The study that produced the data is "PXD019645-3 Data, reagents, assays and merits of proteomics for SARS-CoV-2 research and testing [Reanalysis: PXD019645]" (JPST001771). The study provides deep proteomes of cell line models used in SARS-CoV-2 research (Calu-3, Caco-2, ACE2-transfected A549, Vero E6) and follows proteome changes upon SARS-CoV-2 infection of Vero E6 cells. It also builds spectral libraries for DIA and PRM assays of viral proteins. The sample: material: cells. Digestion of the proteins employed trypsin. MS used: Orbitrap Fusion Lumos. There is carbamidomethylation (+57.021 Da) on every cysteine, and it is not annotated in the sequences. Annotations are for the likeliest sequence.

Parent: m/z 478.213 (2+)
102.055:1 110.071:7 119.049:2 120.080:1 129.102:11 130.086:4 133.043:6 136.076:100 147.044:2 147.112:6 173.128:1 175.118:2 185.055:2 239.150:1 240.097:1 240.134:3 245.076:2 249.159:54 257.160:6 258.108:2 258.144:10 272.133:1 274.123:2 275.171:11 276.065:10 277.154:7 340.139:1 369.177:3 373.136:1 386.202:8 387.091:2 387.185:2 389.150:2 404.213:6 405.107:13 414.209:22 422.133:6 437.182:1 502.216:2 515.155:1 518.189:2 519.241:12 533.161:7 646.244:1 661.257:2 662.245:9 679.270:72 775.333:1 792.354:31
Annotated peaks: y1 +K 147.11 | y2 +Q 275.17 | y3 +E 404.21 | y4 +D 519.24 | y5 +C 679.27 | y5++ 340.14 | y6 +L 792.35 | b2 +YL 277.15 | b3 +C 437.18 | y1-H2O 129.10 | y1-NH3 130.09 | y2-H2O 257.16 | y2-NH3 258.14 | y3-H2O 386.20 | y3-NH3 387.19 | y4-NH3 502.22 | y5-H2O 661.26 | y5-NH3 662.25 | y6-NH3 775.33 | a2 249.16 | internal-EQ-H2O 240.10 | internal-DE 245.08 | internal-EQ 258.11 | internal-LC 274.12 | internal-CD 276.07 | internal-DEQ 373.14 | internal-LCD 389.15 | internal-CDE 405.11 | internal-LCDE 518.19 | internal-CDEQ 533.16 | imm E 102.06 | imm C(cam) 133.04 | imm Y 136.08
Proposed peptide: YLCDEQK (secure)
Modifications: only the fixed ones
Molecular formula: C40H62N10O15S
Calculated monoisotopic mass: 954.4117 Da
Bond coverage: 6 of 6